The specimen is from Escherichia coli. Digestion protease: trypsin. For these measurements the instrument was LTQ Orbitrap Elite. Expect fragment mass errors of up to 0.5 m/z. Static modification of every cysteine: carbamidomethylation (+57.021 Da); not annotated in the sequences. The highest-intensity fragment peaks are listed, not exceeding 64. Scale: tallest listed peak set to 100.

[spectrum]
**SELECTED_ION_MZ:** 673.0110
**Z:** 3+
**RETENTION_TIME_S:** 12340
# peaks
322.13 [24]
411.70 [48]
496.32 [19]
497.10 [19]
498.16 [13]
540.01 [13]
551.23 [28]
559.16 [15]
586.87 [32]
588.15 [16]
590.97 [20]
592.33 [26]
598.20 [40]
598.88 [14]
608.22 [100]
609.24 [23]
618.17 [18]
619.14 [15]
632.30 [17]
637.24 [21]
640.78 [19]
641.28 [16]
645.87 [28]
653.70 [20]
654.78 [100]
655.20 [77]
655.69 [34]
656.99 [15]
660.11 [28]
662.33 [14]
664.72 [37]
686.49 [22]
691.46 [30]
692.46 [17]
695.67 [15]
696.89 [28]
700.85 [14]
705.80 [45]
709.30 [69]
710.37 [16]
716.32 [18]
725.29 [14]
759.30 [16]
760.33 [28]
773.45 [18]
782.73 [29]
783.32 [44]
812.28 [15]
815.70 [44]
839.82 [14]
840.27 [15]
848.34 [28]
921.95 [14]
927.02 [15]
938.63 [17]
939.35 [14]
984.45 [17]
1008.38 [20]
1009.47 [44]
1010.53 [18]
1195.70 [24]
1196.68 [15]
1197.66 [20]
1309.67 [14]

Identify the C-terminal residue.
The residue is arginine (R).

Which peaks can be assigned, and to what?
322.13 (y2) | 551.23 (y4) | 608.22 (y5) | 709.30 (y6) | 411.70 (y7++) | 1008.38 (y8) | 662.33 (b6) | 1009.47 (b9) | 1195.70 (b10) | 598.20 (b10++) | 654.78 (b11++) | 705.80 (b12++) | 848.34 (b15++) | 921.95 (b16++) | 645.87 (b11-H2O++) | 609.24 (y5 isotope) | 710.37 (y6 isotope) | 1010.53 (b9 isotope) | 1196.68 (b10 isotope)

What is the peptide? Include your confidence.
{"KGDTLFYIAWITGNDFR": "very high, 99%"}

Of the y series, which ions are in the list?
y2, y4, y5, y6, y7 and y8.

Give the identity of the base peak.
The m/z 608.22 peak is y5, meaning the last 5 residues (GNDFR), charge 1+.

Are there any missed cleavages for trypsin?
missed=1; after K1.

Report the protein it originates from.
Murein hydrolase activator NlpD (nlpD, P0ADA3), residues 127 to 143.